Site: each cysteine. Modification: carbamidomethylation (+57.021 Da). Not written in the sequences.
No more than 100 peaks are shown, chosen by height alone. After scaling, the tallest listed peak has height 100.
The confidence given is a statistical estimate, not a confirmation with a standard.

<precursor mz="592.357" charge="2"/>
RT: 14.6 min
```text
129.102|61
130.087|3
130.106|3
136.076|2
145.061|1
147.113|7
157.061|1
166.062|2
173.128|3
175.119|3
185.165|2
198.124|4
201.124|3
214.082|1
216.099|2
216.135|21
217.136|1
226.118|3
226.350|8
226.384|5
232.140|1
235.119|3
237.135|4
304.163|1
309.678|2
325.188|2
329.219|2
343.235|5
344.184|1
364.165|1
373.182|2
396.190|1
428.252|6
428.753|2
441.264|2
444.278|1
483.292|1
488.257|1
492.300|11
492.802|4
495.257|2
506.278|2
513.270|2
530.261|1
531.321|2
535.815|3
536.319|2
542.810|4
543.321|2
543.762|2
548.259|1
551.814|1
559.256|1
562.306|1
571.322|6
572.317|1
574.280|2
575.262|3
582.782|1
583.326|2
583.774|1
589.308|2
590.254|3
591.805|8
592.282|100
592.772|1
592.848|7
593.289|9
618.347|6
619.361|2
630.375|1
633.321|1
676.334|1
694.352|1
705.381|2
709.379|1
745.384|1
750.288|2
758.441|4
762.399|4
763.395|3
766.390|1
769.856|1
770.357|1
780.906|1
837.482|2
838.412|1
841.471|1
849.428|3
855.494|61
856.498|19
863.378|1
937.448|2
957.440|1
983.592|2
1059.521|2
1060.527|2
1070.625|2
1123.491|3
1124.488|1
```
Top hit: ISKPGAVSTPVK, probability 99%
PTMs: none
Intensity explained: 44%
Source protein: Tight junction protein 1 (TJP1, Q07157)
Position in protein: 346-357
Precursor neutral mass: 1182.699 Da
Stretches of unproven order: P10-V11
Explained peaks: y9 at 855.494; y1-H2O at 129.102; y9 13C at 856.498; y10^2+ at 492.300; y1 at 147.113; y9^2+ at 428.252; y3 at 343.235; y10^2+ 13C at 492.802; y8 at 758.441; y11^2+ at 535.815; y1-NH3 at 130.087; a2 at 173.128; internal PGA at 226.118; b2 at 201.124; y1-H2O 13C at 130.106; y9^2+ 13C at 428.753; y5 at 531.321; internal PGAVST at 513.270; y9-H2O at 837.482; y11^2+ 13C at 536.319; b3 at 329.219; y10 at 983.592; internal PGAV at 325.188; y11 at 1070.625; y6 at 630.375; b9 at 841.471; y4 at 444.278; b5 at 483.292

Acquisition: Sampled organism(s): Homo sapiens. Recorded for this sample: strain: MCF7; material: cells; extract: pan-14-3-3 immunoprecipitation. The proteins had been digested by trypsin. How were the spectra acquired? On Orbitrap Exploris 480, using HCD.